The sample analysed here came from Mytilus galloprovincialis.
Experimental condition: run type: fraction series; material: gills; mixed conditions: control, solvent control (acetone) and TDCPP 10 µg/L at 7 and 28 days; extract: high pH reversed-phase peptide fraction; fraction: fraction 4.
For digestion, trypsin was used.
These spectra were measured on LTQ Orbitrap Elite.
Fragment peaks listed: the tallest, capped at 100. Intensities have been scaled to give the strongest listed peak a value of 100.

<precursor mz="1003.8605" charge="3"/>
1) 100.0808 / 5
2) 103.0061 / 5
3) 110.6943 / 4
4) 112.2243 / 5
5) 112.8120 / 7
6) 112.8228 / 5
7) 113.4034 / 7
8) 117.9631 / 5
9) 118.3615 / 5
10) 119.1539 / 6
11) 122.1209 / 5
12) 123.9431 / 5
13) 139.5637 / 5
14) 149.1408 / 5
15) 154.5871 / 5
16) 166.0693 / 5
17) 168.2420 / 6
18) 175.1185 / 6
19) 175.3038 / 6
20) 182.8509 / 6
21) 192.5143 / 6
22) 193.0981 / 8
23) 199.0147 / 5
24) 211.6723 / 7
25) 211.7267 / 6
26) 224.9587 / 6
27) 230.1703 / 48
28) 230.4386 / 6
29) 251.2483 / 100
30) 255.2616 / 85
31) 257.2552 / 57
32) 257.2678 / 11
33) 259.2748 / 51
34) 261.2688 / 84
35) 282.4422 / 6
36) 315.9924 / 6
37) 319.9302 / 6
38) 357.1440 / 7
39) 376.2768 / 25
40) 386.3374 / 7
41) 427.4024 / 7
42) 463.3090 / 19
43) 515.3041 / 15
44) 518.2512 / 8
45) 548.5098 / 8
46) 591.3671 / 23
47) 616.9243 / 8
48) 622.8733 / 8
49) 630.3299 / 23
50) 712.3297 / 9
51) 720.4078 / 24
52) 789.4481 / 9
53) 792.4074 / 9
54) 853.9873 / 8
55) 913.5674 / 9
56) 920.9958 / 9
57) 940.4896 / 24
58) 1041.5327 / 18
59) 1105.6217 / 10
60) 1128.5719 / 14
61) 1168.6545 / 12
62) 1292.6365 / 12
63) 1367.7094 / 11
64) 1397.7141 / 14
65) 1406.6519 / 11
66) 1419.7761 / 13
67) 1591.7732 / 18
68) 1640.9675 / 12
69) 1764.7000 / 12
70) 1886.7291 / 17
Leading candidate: (tmt)-GIDDK(tmt)FIGDLADYSTGYEQSK(tmt) - 99%
Chemical formula: C126[13C]12H212N27[15N]3O44
Calculated monoisotopic mass: 3008.5587 Da
Precursor error: +0.3 ppm
Explained intensity: 25%
From protein: Reverse transcriptase domain-containing protein (MGAL_10B089913, A0A8B6BZ12)
Species: Mytilus galloprovincialis
Stretches of unproven order: G1-D3, K5-D9, L10-A11, D12-Y13, G16-Y17
Fragment ions: y1 = 376.2768, y2 = 463.3090, y3 = 591.3671, y4 = 720.4078, y6 = 940.4896, y7 = 1041.5327, y8 = 1128.5719, y10 = 1406.6519, b3 = 515.3041, b4 = 630.3299, b9 = 1419.7761, cleaved tag = 230.1703